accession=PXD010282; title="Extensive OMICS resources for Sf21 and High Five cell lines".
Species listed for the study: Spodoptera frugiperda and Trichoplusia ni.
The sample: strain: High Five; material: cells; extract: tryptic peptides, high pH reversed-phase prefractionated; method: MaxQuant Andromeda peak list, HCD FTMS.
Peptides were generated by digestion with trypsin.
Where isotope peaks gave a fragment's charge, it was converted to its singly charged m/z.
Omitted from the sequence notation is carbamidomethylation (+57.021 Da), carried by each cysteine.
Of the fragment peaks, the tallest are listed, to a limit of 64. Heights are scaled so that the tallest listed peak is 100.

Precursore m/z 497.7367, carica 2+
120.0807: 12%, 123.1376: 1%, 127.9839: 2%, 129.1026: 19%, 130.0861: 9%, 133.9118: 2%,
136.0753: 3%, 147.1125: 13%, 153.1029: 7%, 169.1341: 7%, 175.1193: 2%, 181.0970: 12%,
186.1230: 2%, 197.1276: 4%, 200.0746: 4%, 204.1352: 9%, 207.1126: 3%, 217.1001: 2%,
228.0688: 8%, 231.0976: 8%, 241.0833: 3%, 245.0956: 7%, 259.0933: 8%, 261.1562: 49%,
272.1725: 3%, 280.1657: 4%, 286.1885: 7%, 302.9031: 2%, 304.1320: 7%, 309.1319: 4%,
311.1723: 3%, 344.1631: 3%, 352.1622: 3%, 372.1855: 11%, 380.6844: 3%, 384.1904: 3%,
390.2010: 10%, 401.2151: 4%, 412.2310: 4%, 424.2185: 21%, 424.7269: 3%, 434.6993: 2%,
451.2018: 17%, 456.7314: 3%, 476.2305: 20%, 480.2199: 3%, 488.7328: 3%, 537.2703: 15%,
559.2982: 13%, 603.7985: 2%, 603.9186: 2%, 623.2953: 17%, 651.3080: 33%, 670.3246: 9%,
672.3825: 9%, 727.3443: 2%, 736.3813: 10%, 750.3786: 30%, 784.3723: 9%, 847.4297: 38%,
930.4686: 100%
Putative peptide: M[Oxidation]PVNFEGGK
Confidence in the match: 99%
Close rivals: n/a
Calculated monoisotopic mass: 993.4590 Da | Precursor mass error: -0.1 ppm | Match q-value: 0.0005 | Specificity: one end was not made by the enzyme
Explained peaks:
120.0807: 12% [Imm-F], 123.1376: 1% [n/a], 127.9839: 2% [n/a], 129.1026: 19% [y1-H2O], 130.0861: 9% [y1-NH3], 133.9118: 2% [n/a],
136.0753: 3% [n/a], 147.1125: 13% [y1], 153.1029: 7% [n/a], 169.1341: 7% [int. PV-CO], 175.1193: 2% [n/a], 181.0970: 12% [b2-CH4SO],
186.1230: 2% [y2-H2O], 197.1276: 4% [int. PV], 200.0746: 4% [n/a], 204.1352: 9% [y2], 207.1126: 3% [n/a], 217.1001: 2% [a2],
228.0688: 8% [n/a], 231.0976: 8% [n/a], 241.0833: 3% [n/a], 245.0956: 7% [b2], 259.0933: 8% [n/a], 261.1562: 49% [y3],
272.1725: 3% [n/a], 280.1657: 4% [b3-CH4SO], 286.1885: 7% [n/a], 302.9031: 2% [n/a], 304.1320: 7% [n/a], 309.1319: 4% [n/a],
311.1723: 3% [int. PVN], 344.1631: 3% [b3], 352.1622: 3% [n/a], 372.1855: 11% [y4-H2O], 380.6844: 3% [n/a], 384.1904: 3% [n/a],
390.2010: 10% [y4], 401.2151: 4% [n/a], 412.2310: 4% [n/a], 424.2185: 21% [y8²⁺], 424.7269: 3% [n/a], 434.6993: 2% [n/a],
451.2018: 17% [n/a], 456.7314: 3% [n/a], 476.2305: 20% [n/a], 480.2199: 3% [n/a], 488.7328: 3% [p-H2O²⁺], 537.2703: 15% [y5],
559.2982: 13% [n/a], 603.7985: 2% [n/a], 603.9186: 2% [n/a], 623.2953: 17% [n/a], 651.3080: 33% [y6], 670.3246: 9% [b6-CH4SO],
672.3825: 9% [n/a], 727.3443: 2% [b7-CH4SO], 736.3813: 10% [n/a], 750.3786: 30% [y7], 784.3723: 9% [n/a], 847.4297: 38% [y8],
930.4686: 100% [n/a]